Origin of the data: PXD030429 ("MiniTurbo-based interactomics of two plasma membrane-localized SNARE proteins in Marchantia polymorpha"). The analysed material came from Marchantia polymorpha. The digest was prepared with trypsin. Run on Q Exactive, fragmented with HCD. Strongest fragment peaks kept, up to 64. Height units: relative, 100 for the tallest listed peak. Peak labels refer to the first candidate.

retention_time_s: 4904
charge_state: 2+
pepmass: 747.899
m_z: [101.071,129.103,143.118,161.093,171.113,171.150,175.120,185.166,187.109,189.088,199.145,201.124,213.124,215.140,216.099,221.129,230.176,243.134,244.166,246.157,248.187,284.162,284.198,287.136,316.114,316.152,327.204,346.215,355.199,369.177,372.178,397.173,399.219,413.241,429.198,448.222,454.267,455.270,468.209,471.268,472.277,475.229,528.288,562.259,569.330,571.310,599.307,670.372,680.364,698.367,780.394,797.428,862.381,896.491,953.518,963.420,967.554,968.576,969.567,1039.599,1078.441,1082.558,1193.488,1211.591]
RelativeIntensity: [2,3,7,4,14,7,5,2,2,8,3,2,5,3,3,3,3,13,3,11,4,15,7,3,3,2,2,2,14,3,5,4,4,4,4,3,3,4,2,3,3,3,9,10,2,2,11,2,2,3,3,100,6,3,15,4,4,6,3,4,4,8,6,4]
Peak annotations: 175.120 = y1, 246.157 = y2, 471.268 = y4, 528.288 = y5, 797.428 = y8, 399.219 = y8^2, 896.491 = y9, 953.518 = y10, 1082.558 = y11, 1211.591 = y12, 171.113 = b2, 284.198 = b3, 413.241 = b4, 599.307 = b6, 698.367 = b7, 780.394 = y8-17, 680.364 = b7-18, 143.118 = a2, 571.310 = a6, 215.140 = internal LE-28, 243.134 = internal LE, 316.114 = internal EEG, 355.199 = internal GVPT, 372.178 = internal LEE, 429.198 = internal LEEG, 101.071 = Imm-Q
Suggested sequence: AVLEEGVPTAGPQAR
Match confidence: 99%
Mods: none
Elemental formula: C64H107N19O22
Calculated monoisotopic mass: 1493.7838 Da
Protein: Vesicle-fusing ATPase (AXG93_1847s1450, A0A176VH70)